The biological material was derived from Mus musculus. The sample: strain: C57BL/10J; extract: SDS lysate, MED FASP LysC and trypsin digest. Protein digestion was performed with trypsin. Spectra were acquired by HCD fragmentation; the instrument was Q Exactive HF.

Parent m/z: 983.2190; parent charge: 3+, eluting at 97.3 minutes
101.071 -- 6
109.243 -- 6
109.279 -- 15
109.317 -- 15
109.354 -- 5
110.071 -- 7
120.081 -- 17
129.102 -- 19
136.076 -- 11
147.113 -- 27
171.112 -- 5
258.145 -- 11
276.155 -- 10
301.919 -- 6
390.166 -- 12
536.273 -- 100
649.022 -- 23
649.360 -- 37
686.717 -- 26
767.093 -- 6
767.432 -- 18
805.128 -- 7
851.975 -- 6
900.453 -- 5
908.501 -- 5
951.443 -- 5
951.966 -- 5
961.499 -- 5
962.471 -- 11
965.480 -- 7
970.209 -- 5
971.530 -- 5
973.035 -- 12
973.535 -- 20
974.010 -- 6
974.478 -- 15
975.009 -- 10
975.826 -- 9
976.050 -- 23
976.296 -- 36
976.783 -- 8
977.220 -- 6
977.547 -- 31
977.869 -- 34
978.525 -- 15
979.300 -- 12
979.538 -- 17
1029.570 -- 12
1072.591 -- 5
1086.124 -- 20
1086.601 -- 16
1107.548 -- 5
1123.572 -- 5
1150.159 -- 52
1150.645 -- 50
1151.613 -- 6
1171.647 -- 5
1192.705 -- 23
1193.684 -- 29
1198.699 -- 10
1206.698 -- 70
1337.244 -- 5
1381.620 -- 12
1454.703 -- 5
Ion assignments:
101.071 a1
110.071 immonium H
129.102 y1-18
136.076 immonium Y
147.113 y1
171.112 AV internal
258.145 y2-18
276.155 y2
390.166 PYE internal
536.273 y4
649.360 y5
851.975 b15^2+
908.501 b16^2+
973.035 b17^2+
973.535 b17^2+ 13C
977.220 precursor-18^3+
977.547 precursor-17^3+
1029.570 b18^2+
1086.124 b19^2+
1150.159 b20^2+
1150.645 b9-18
1151.613 b9-17
1206.698 b21^2+
1337.244 y23-18^2+
ID: QQQRLLRNMGAHAVVLELLQIPYEK (prob. 0.90)
PTMs: none
Precursor error: +4.3 ppm
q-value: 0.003
Observed mass: 2946.635 Da
Residues the ladder does not order: Q1-V15, P22-Y23